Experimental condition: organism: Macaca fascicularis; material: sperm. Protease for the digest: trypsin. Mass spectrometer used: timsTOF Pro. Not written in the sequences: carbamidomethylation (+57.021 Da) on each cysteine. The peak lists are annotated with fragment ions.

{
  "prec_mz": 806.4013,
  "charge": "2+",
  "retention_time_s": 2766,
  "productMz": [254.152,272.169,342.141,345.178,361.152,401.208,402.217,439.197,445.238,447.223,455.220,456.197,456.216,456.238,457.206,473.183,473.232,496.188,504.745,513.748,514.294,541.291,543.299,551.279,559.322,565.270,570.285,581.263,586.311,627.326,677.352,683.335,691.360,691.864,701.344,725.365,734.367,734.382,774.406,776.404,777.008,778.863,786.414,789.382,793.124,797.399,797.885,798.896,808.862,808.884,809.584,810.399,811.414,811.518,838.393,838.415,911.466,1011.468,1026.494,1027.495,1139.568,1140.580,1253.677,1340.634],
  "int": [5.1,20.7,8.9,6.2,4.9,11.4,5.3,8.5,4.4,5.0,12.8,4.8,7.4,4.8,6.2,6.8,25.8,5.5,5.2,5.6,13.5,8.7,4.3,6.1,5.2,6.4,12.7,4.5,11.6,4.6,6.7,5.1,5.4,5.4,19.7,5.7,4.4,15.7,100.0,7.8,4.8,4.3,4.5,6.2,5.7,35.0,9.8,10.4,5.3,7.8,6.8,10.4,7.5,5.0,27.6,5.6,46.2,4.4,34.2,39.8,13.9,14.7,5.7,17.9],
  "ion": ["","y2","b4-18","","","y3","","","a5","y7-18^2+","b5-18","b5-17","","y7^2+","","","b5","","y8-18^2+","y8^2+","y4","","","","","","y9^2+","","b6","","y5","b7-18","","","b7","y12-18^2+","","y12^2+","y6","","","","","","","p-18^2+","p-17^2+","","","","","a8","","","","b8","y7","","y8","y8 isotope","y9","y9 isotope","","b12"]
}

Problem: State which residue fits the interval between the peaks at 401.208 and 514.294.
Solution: Gap: 113.086 | Match: leucine or isoleucine (L/I) | Residue mass: 113.084

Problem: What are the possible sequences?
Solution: GSSQLIDHPYLEPR
Estimated probability: 99%

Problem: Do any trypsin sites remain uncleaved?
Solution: No missed sites.

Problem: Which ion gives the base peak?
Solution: The peak at m/z 774.406 comes from y6, that is, the last 6 residues (PYLEPR), charge 1+.

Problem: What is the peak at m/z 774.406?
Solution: For m/z 774.406, the assignment is y6: the last 6 residues (PYLEPR), charge 1+.

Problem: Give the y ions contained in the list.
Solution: y2, y3, y4, y5, y6, y7, y8, y9 and y12.